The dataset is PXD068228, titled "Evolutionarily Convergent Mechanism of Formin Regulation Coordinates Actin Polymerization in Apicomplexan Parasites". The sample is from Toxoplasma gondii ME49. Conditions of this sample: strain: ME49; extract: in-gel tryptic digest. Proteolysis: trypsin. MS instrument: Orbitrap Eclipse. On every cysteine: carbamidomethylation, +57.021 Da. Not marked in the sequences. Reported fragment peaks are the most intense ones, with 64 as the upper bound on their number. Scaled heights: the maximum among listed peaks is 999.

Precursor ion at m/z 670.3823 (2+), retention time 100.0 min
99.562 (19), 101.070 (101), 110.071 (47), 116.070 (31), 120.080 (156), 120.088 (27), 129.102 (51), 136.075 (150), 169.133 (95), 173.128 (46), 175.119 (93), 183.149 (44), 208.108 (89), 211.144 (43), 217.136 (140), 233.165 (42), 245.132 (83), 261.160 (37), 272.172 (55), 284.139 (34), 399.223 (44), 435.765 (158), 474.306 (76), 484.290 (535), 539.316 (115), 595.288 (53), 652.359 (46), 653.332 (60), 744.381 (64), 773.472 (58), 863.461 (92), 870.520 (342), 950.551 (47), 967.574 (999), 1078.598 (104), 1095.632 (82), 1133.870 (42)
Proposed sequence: LMQPPWLSVLR (confident)
Mods: none | Precursor mass error: +1.4 ppm | Bond coverage: 6 of 10 | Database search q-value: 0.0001 | Observed mass: 1338.750 Da
Ions assigned: imm. Q = 101.07, y1 = 175.12, a2 = 217.14, b2 = 245.13, internal-PW = 284.14, y7++ = 435.77, y4 = 474.31, y8++ = 484.29, y9-H2O++ = 539.32, y6 = 773.47, y7 = 870.52, y8-NH3 = 950.55, y8 = 967.57, y9-NH3 = 1078.60, y9 = 1095.63